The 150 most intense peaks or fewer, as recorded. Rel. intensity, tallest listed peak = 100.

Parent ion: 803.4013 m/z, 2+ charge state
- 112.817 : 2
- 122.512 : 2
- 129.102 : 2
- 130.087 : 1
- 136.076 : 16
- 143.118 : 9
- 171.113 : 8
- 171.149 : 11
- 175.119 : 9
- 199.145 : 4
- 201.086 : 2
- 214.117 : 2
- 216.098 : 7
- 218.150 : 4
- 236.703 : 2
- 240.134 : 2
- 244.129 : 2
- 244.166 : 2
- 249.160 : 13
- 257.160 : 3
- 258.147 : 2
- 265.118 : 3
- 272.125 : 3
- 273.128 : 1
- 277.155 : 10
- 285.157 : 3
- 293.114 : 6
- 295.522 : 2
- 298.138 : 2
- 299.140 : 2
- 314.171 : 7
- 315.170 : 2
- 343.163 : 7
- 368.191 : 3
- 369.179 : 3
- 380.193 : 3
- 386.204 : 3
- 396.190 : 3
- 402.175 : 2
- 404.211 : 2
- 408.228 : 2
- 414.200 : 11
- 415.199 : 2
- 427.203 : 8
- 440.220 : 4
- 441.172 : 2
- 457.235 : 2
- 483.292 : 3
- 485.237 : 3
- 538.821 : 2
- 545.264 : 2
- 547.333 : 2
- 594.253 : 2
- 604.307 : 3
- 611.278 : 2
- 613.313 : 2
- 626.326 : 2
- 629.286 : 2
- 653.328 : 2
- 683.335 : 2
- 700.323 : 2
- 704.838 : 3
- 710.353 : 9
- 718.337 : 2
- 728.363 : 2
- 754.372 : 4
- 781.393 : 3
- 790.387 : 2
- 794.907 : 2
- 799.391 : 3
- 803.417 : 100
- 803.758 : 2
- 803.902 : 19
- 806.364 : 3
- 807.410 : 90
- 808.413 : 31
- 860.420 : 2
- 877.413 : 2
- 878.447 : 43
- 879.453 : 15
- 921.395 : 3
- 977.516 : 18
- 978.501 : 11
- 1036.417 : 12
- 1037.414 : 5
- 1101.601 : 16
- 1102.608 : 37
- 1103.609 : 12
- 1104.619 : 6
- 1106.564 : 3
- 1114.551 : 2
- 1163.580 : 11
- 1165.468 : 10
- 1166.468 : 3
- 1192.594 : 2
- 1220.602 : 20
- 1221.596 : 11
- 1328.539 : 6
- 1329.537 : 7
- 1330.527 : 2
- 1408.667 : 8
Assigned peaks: 175.119 = y1 +R, 427.203 = y3 +HD, 613.313 = y5 +SV, 710.353 = y6 +P, 807.410 = y7 +P, 878.447 = y8 +A, 977.516 = y9 +V, 1106.564 = y10 +E, 1163.580 = y11 +G, 1220.602 = y12 +G, 718.337 = y14^2 +SQ, 171.113 = b2 +GL, 258.147 = b3 +S, 386.204 = b4 +Q, 629.286 = b7 +GGE, 728.363 = b8 +V, 799.391 = b9 +A, 790.387 = y7-NH3, 545.264 = y10-NH3^2, 240.134 = b3-H2O, 368.191 = b4-H2O, 369.179 = b4-NH3, 611.278 = b7-H2O, 781.393 = b9-H2O, 143.118 = a2, 216.098 = internal SQ, 343.163 = internal GGEV, 808.413 = y7 M+1, 879.453 = y8 M+1, 1221.596 = y12 M+1
Plausible peptides: {"GLSQGGEVAPPSVHDR": "99%"}
Elemental formula: C67H108N22O24; Calculated monoisotopic mass: 1604.7907 Da; Bond coverage: 12 of 15; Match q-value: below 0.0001; Protein: DUF3035 domain-containing protein (Pden_2716, A1B5K6); Protein positions: 168-183; Protein's organism: Paracoccus denitrificans

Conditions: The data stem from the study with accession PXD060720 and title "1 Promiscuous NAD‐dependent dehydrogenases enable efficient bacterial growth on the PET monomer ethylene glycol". The biological material was derived from Paracoccus denitrificans SD1. Sample details: material: cells. enzyme=trypsin. Note that the data were acquired on Orbitrap Exploris 480 with HCD fragmentation.